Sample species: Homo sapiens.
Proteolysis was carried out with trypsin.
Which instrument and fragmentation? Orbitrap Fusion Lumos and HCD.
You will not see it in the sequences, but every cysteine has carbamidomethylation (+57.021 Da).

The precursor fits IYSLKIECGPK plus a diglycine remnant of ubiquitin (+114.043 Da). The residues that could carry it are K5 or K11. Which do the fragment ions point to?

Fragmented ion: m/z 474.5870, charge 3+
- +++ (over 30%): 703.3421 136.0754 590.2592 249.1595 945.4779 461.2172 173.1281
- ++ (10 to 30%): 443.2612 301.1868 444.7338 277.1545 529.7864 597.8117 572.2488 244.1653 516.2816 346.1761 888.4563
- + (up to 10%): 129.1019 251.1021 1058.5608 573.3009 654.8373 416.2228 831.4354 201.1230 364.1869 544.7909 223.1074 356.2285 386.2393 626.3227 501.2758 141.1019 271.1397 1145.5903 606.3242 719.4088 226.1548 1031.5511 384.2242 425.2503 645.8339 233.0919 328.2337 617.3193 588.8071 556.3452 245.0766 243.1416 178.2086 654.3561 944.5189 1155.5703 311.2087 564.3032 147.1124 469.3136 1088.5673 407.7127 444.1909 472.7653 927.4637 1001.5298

The site turns out to be K5: IYSLK[GG]IECGPK. Modification at K5 explains y4 at 461.2172, y5 at 590.2592 and y6 at 703.3421; modification at K11 does not.

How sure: 99%
Peak identities:
y1-H2O: 129.1019
imm(Y): 136.0754
y1: 147.1124
SL-CO internal: 173.1281
SL internal: 201.1230
YS-CO internal: 223.1074
y2-H2O: 226.1548
YS-H2O internal: 233.0919
y2: 244.1653
a2: 249.1595
YS internal: 251.1021
b2: 277.1545
y3: 301.1868
LK[GG]-CO internal: 328.2337
b3-H2O: 346.1761
LK[GG] internal: 356.2285
b3: 364.1869
SLK[GG]-H2O internal: 425.2503
SLK[GG] internal: 443.2612
y4-NH3: 444.1909
y4: 461.2172
LK[GG]I internal: 469.3136
y8++: 529.7864
SLK[GG]I internal: 556.3452
y5-H2O: 572.2488
y9++: 573.3009
y5: 590.2592
YSLK[GG] internal: 606.3242
y10-H2O++: 645.8339
y10++: 654.8373
y6: 703.3421
b5: 719.4088
y7-H2O: 927.4637
y7: 945.4779
y8: 1058.5608
y9: 1145.5903